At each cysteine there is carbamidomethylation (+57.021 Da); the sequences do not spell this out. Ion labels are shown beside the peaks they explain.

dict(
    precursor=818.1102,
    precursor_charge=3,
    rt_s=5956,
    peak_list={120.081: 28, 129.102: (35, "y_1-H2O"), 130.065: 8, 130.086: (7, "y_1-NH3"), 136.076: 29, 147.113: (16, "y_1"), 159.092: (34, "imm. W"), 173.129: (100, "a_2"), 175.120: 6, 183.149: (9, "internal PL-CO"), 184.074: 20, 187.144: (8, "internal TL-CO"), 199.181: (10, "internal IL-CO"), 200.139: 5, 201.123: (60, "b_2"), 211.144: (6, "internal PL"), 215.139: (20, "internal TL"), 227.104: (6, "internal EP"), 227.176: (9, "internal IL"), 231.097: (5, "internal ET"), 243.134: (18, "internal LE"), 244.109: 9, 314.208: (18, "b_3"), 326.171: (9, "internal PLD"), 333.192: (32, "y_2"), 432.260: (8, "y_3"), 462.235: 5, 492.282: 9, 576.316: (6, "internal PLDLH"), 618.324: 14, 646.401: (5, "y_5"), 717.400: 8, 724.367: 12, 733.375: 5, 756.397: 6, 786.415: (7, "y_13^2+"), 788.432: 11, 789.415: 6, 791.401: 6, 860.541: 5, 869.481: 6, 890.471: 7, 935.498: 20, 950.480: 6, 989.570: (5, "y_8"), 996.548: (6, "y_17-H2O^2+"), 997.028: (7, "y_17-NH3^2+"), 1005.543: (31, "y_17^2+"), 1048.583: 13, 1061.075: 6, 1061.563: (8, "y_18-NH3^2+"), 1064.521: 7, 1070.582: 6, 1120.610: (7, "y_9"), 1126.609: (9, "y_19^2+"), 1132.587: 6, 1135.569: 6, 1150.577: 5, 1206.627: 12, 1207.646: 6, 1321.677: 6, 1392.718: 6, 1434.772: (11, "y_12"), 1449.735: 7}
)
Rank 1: SILEPLDLHSQVMETLTLVWK
Confidence: 0.99
Modifications: none
Matched intensity: 61%
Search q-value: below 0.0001
Source protein: N-acetylmuramoyl-L-alanine amidase (pglyrp2, A0A8P4G1N3)
Location: 265-285
Looks chimeric with: WGADGTIFAVGVEWK, 2+, precursor 818.41. Ions: b_2 (244.11); y_3 (462.24); y_5 (618.32); y_7 (788.43); y_8 (935.50); y_9 (1048.58); y_12 (1321.68); y_13 (1392.72); y_14 (1449.74)

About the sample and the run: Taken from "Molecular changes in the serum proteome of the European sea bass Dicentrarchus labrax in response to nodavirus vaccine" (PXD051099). The analysed material came from Dicentrarchus labrax. Experimental condition: material: blood serum. The proteins underwent trypsin digestion. Mass spectrometer: Orbitrap Exploris 480.